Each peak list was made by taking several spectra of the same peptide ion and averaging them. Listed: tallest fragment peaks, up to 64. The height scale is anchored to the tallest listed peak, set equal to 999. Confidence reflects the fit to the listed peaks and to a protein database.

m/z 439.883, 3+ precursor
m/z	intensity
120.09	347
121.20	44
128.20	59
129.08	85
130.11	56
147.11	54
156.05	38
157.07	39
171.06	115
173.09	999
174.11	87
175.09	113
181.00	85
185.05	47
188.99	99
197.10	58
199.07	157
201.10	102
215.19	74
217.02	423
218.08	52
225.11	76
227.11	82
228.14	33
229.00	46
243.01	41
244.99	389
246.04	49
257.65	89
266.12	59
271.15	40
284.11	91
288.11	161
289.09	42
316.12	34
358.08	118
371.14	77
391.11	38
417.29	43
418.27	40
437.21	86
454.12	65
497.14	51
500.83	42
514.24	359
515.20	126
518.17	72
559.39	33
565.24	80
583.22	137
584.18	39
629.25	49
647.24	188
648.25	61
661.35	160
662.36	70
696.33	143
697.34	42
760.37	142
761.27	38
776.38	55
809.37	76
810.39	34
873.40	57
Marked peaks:
* 147.11 = y1 +K
* 284.11 = y2 +H
* 371.14 = y3 +S
* 518.17 = y4 +M(ox)
* 647.24 = y5 +E
* 760.37 = y6 +I
* 873.40 = y7 +L
* 437.21 = y7²⁺
* 559.39 = y9²⁺ +DE
* 201.10 = b2 +SL
* 316.12 = b3 +D
* 129.08 = y1-H2O
* 266.12 = y2-H2O
* 173.09 = a2
* 288.11 = a3
* 648.25 = y5 isotope
* 761.27 = y6 isotope
What it could be: {"SLDELIEM(ox)SHK": 0.99}
Modifications: oxidation on M8
Elemental formula: C55H92N14O21S
Theoretical neutral mass: 1316.6282 Da
Bond coverage: 9 of 10
Order not shown by the fragments: S1-L2

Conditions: The sample under study is from Zea mays. MS2 fragmentation method: HCD. MS2 resolution: low (0.5 m/z tolerance).